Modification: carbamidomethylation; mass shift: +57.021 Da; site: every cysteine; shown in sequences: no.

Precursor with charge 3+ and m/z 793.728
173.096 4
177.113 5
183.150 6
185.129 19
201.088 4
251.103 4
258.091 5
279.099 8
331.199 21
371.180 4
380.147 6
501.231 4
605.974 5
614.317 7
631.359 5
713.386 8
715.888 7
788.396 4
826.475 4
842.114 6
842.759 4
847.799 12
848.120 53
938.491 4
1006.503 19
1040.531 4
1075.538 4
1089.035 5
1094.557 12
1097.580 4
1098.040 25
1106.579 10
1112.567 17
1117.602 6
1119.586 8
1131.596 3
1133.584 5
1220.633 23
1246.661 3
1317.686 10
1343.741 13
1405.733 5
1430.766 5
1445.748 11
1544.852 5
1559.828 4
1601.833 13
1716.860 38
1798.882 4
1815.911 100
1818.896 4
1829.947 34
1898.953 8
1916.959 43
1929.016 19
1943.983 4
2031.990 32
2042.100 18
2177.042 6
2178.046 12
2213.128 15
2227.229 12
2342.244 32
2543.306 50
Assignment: AIYDTPCIQAESEKWQQALK (90%)
Chemical formula: C105H163N27O34S | Monoisotopic mass: 2378.1576 Da | Backbone bonds with an ion: 8 of 19 | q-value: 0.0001 | Protein: 26S proteasome non-ATPase regulatory subunit 12 (PSMD12, O00232) | Position in protein: 249-268 | Taxon: Homo sapiens | Order taken from the database: A1-I2, P6-I8, S12-K20
Marked peaks:
1117.602  y_9
1246.661  y_10
1317.686  y_11
1445.748  y_12
1815.911  y_15
1916.959  y_16
2031.990  y_17
1098.040  y_18++
185.129  b_2
1798.882  y_15-NH3
1898.953  y_16-H2O
2177.042  y_18-H2O
2178.046  y_18-NH3
1089.035  y_18-H2O++
380.147  internal YDT

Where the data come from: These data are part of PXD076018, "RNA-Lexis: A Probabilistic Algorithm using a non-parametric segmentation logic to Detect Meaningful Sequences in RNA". The sample is from Homo sapiens. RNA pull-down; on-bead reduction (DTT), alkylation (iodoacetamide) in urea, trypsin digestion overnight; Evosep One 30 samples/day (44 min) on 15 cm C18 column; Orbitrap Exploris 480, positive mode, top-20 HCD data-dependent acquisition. Proteins were digested with trypsin. The instrument was Orbitrap Exploris 480. The peak lists were processed by MaxQuant, which moves fragments of known charge to their 1+ m/z.